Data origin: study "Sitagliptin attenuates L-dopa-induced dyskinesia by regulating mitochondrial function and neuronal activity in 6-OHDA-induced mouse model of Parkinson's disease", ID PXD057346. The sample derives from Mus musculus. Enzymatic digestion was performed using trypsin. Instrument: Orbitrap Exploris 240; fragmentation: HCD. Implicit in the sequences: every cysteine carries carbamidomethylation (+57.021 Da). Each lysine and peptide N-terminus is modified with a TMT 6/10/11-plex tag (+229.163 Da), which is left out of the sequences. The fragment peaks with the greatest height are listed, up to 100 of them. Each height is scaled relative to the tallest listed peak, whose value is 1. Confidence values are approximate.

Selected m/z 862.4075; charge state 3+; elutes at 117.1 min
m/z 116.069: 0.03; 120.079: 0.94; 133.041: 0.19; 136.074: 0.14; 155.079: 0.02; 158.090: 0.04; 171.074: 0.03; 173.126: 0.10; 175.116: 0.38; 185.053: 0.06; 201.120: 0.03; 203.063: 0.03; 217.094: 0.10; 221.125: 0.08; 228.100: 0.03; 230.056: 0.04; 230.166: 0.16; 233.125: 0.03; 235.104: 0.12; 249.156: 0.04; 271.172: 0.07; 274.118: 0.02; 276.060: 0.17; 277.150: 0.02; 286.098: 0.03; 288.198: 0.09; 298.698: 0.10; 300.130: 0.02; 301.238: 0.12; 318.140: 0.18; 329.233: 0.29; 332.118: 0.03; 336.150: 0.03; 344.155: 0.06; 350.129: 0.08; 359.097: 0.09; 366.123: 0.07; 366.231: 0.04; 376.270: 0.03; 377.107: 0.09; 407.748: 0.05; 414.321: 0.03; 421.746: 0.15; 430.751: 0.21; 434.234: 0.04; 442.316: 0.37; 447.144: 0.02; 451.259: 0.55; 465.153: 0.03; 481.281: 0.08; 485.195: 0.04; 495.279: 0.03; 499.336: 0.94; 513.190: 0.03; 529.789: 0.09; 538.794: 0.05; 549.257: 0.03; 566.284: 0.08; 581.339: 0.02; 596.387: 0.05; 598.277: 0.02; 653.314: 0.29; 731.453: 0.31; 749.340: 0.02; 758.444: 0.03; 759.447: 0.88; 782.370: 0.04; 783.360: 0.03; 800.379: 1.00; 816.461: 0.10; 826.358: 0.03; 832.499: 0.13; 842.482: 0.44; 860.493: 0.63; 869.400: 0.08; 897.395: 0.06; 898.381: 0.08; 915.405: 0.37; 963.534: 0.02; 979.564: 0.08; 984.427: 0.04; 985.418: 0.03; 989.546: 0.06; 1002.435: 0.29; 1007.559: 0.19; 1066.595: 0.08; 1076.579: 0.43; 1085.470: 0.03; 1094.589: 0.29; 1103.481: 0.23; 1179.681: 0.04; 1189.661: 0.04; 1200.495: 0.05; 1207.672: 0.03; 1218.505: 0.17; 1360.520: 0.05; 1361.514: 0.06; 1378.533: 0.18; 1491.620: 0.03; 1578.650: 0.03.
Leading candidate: VLGPYTFSICDTSN(deam)FSDYIR
Probability correct: 0.99
PTMs: deamidation on N14
Molecular formula: C114[13C]4H174N25[15N]O37S
Intensity explained: 89%
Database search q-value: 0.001
Protein: Ubiquitin-like modifier-activating enzyme 1 (Uba1, Q02053)
Species: Mus musculus
Stretches of unproven order: none
Peak identities: immonium F at 120.079; immonium C(cam) at 133.041; immonium Y at 136.074; int(GP) at 155.079; y1-NH3 at 158.090; int(SI-CO) at 173.126; y1 at 175.116; int(SN(deam)-H2O) at 185.053; int(SI) at 201.120; int(SN(deam)) at 203.063; int(FS-H2O) at 217.094; cleaved tag at 230.166; int(FS) at 235.104; int(YI-CO) at 249.156; y2-NH3 at 271.172; int(IC) at 274.118; int(CD) at 276.060; int(YI) at 277.150; y2 at 288.198; a1 at 301.238; int(GPY) at 318.140; b1 at 329.233; int(SN(deam)F-H2O) at 332.118; int(TFS) at 336.150; int(SN(deam)F) at 350.129; int(CDT-H2O) at 359.097; int(SDY) at 366.123; int(CDT) at 377.107; a2 at 414.321; y3-NH3 at 434.234; b2 at 442.316; y3 at 451.259; int(N(deam)FSD) at 465.153; b3 at 499.336; int(FSDY) at 513.190; y4-NH3 at 549.257; y4 at 566.284; b4 at 596.387; y5 at 653.314; a5 at 731.453; b5 at 759.447; y6-H2O at 782.370; y6-NH3 at 783.360; y6 at 800.379; a6 at 832.499; b6-H2O at 842.482; b6 at 860.493; y7-H2O at 897.395; y7-NH3 at 898.381; y7 at 915.405; a7 at 979.564; y8-H2O at 984.427; y8-NH3 at 985.418; b7-H2O at 989.546; y8 at 1002.435; b7 at 1007.559; a8 at 1066.595; b8-H2O at 1076.579; y9-H2O at 1085.470; b8 at 1094.589; y9 at 1103.481; a9 at 1179.681; b9-H2O at 1189.661; y10-H2O at 1200.495; b9 at 1207.672; y10 at 1218.505; y11-H2O at 1360.520; y11-NH3 at 1361.514; y11 at 1378.533; y12 at 1491.620; y13 at 1578.650